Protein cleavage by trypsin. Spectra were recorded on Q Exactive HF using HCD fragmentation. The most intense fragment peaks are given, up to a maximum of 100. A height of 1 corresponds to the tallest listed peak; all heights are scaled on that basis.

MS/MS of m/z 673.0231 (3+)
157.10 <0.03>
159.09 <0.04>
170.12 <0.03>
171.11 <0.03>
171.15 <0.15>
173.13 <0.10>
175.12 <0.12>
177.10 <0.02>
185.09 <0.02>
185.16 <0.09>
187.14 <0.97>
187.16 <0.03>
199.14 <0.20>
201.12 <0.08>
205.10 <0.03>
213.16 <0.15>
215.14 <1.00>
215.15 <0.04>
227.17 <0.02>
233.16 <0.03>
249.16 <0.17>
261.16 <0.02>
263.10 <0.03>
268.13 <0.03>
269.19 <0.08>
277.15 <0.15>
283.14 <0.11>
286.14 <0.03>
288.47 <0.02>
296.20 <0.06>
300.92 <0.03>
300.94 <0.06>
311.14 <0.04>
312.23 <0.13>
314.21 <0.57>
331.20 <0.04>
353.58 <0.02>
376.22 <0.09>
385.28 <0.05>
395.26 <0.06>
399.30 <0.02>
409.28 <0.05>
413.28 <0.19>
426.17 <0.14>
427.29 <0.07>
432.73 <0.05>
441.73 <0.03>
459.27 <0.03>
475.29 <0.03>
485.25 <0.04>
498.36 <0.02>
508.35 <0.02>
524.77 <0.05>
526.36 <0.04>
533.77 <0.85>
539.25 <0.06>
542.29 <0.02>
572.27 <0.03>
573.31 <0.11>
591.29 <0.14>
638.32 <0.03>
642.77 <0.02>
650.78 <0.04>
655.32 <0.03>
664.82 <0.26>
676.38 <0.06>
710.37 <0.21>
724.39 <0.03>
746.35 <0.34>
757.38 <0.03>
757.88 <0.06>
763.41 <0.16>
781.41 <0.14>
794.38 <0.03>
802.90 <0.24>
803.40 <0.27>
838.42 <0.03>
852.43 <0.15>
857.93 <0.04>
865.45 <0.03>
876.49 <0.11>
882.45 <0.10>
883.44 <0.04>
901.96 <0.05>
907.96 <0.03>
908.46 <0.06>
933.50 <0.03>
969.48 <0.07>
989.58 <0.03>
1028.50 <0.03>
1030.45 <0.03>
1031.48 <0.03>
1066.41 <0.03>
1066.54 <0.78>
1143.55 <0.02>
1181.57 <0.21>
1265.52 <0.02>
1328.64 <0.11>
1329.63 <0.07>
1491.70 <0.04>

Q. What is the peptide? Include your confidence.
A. TLVVLYFDPSTAHNQGVR, 99%

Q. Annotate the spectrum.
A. 157.10 -> int GV; 171.15 -> int VV-CO; 175.12 -> y1; 185.09 -> int PS; 185.16 -> int LV-CO; 187.14 -> a2; 199.14 -> int VV; 213.16 -> int LV; 215.14 -> b2; 249.16 -> int LY-CO; 263.10 -> int FD; 268.13 -> int PST-H2O; 277.15 -> int LY; 283.14 -> int YF-CO; 286.14 -> int PST; 296.20 -> b3-H2O; 311.14 -> int YF; 312.23 -> int LVV; 314.21 -> b3; 376.22 -> int VLY; 385.28 -> a4; 395.26 -> b4-H2O; 413.28 -> b4; 426.17 -> int YFD; 432.73 -> y8-H2O++; 441.73 -> y8++; 459.27 -> y4; 475.29 -> int VVLY; 485.25 -> y9++; 498.36 -> a5; 508.35 -> b5-H2O; 524.77 -> y10-H2O++; 526.36 -> b5; 533.77 -> y10++; 539.25 -> int LYFD; 573.31 -> y5; 591.29 -> y11++; 664.82 -> y12++; 710.37 -> y6; 746.35 -> y13++; 781.41 -> y7; 794.38 -> y14-NH3++; 802.90 -> y14++; 803.40 -> y14++ 13C; 852.43 -> y15++; 882.45 -> y8; 901.96 -> y16++; 933.50 -> b8-H2O; 969.48 -> y9; 1066.54 -> y10; 1181.57 -> y11; 1328.64 -> y12; 1491.70 -> y13

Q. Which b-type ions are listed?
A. b2, b3, b4 and b5.

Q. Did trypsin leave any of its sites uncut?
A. None.